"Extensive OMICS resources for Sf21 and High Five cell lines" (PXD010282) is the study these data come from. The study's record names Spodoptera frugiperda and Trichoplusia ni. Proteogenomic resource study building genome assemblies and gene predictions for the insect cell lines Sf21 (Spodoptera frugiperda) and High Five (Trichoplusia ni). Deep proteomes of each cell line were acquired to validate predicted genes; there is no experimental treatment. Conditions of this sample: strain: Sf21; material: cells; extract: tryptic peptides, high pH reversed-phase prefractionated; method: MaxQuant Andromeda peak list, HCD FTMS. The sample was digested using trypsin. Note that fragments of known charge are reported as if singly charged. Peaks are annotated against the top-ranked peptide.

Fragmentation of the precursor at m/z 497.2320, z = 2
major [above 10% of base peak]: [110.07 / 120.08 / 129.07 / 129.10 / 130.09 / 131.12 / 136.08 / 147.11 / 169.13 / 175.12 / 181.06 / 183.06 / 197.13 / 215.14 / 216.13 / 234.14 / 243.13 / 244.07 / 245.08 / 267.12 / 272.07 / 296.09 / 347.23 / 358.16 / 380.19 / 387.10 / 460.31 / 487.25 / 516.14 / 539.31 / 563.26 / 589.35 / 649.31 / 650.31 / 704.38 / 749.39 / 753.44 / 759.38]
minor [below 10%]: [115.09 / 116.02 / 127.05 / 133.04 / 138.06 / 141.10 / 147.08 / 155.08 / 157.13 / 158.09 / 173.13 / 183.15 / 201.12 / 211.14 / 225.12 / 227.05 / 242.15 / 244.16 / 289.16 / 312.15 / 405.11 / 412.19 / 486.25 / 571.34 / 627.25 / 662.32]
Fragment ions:
| m/z | ion |
|---|---|
| 147.11 | y1 |
| 234.14 | y2 |
| 347.23 | y3 |
| 460.31 | y4 |
| 589.35 | y5 |
| 704.38 | y6 |
| 405.11 | b3 |
| 129.10 | y1-H2O |
| 130.09 | y1-NH3 |
| 216.13 | y2-H2O |
| 571.34 | y5-H2O |
| 272.07 | b2-H2O |
| 387.10 | b3-H2O |
| 516.14 | b4-H2O |
| 358.16 | int. DEI |
| 133.04 | imm. C(cam) |
Ranked matches:
1. EC[Carbamidomethyl]DEILSK, probability 99%
Modifications: carbamidomethylation on C2; Elemental formula: C40H68N10O17S; Calculated mass: 992.4485 Da; Matched intensity: 36%; Measured neutral mass: 992.449 Da